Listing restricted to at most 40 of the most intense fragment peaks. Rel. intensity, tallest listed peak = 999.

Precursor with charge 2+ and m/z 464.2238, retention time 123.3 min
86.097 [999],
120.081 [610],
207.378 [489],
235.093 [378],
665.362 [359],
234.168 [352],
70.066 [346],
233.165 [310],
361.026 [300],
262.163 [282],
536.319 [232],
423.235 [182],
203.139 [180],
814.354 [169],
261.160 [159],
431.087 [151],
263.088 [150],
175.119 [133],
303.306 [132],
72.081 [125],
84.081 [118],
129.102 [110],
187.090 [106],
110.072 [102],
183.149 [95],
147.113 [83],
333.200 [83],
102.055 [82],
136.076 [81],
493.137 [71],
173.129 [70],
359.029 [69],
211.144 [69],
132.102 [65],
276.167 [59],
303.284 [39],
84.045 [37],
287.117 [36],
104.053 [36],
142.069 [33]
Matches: {"LC(mmts)EIFTR": "firm, 99%"}
PTMs: methylthio (MMTS) blocking on C2; Chemical formula: C40H66N10O11S2; Precursor mass error: -2.5 ppm; Share of listed intensity explained: 52%; Backbone bonds with an ion: 6 of 6; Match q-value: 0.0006; Observed mass: 926.433 Da
Fragment matches:
y1 175.119
y2 276.167
y3 423.235
y4 536.319
y5 665.362
y6 814.354
b2 263.088
a2 235.093
IF-CO internal 233.165
IF internal 261.160
immonium E-H2O 84.045
immonium L/I 86.097
immonium E 102.055
immonium F 120.081

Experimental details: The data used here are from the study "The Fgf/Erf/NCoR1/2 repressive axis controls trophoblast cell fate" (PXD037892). The sample derives from Mus musculus. The study asks how Fgf/Erk signalling inhibition in mouse trophoblast stem cells turns the repressor Erf into a partner of the NCoR1/2 co-repressor complex to drive differentiation. Flag-tagged Erf or Tbl1x was pulled down from nuclear extracts of PD0325901-treated cells and interactors were identified by mass spectrometry. These two runs are Tbl1x-3xFlag pull-downs after PD treatment. Anti-FLAG M2 co-immunoprecipitation from nuclear extracts of Tbl1x-3xFlag trophoblast stem cells; on-bead trypsin/LysC digestion; nano RSLC coupled to Orbitrap Fusion Lumos or Q Exactive HF. The sample: strain: TSGFP trophoblast stem cell line; material: trophoblast stem cells; genotype: Tbl1x-3xFlag overexpression; treatment: PD0325901; dose: 3 µM; extract: anti-FLAG co-immunoprecipitation of nuclear extract, on-bead digest; method: Q Exactive HF. Protease for the digest: trypsin. Precursors were fragmented using HCD.